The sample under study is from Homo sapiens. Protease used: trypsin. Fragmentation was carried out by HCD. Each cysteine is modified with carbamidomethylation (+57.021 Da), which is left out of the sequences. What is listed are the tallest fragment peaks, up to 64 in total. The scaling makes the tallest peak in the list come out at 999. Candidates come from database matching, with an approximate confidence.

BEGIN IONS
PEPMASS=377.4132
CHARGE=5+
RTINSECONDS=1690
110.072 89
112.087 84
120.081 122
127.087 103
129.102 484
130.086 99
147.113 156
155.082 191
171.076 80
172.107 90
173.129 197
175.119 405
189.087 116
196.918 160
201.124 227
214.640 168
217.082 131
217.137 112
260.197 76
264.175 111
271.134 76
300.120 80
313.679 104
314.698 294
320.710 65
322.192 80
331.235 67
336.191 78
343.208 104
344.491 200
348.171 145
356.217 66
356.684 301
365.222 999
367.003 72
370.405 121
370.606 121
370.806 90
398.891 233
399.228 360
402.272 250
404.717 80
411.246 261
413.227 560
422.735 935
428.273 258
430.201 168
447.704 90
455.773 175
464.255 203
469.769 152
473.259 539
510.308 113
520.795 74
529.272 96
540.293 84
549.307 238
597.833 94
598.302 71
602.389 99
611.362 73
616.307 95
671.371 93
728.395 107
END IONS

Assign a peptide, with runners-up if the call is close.
KGEKDIPGLTDTTVPRR
P(correct): 99%
Competing matches: none found

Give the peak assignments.
| m/z | ion |
|---|---|
| 112.087 | immonium R-NH3 |
| 127.087 | internal PG-CO |
| 155.082 | internal PG |
| 173.129 | internal TV-CO |
| 175.119 | y1 |
| 189.087 | internal TD-CO |
| 201.124 | internal TV |
| 214.640 | y3(2+) |
| 217.082 | internal TD |
| 264.175 | y4(2+) |
| 271.134 | b5-NH3(2+) |
| 314.698 | y5(2+) |
| 336.191 | b6(2+) |
| 356.217 | y6-H2O(2+) |
| 365.222 | y6(2+) |
| 404.717 | b8-NH3(2+) |
| 411.246 | y3-NH3 |
| 413.227 | b8(2+) |
| 422.735 | y7(2+) |
| 428.273 | y3 |
| 464.255 | y8-H2O(2+) |
| 469.769 | b9(2+) |
| 473.259 | y8(2+) |
| 520.795 | y9-H2O(2+) |
| 549.307 | y10-H2O(2+) |
| 597.833 | y11-H2O(2+) |
| 611.362 | y5-NH3 |
| 671.371 | b6 |
| 728.395 | b14(2+) |

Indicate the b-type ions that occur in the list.
b6, b8, b9 and b14.

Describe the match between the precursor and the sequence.
theoretical_mz=377.4127; error=+1.3 ppm.

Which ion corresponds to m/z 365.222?
Peak m/z 365.222 -> y6(2+): the last 6 residues (TTVPRR), charge 2+.